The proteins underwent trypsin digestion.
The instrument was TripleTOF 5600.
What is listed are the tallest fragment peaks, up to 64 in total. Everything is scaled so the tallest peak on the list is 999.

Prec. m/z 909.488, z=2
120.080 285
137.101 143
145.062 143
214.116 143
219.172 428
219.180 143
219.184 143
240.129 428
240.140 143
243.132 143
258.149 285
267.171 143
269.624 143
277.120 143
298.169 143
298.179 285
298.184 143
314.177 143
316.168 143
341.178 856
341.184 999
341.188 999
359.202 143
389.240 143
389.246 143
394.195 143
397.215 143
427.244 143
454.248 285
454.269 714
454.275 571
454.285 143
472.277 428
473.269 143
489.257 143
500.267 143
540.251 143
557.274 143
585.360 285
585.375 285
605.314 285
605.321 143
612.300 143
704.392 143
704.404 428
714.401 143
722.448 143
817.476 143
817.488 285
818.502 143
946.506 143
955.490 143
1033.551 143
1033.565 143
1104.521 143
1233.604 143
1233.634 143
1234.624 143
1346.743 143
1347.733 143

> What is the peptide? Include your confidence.
[+43.0058]-TLTLLEASELVSEIEK [0.90]

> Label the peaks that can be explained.
389.240 y3+, 605.314 y5+, 704.392 y6+, 817.476 y7+, 946.506 y8+, 1033.551 y9+, 1233.634 y11+, 145.062 b1+, 258.149 b2+, 472.277 b4+, 585.360 b5+, 714.401 b6+, 500.267 y4-H2O+, 240.140 b2-H2O+, 341.184 b3-H2O+, 454.269 b4-H2O+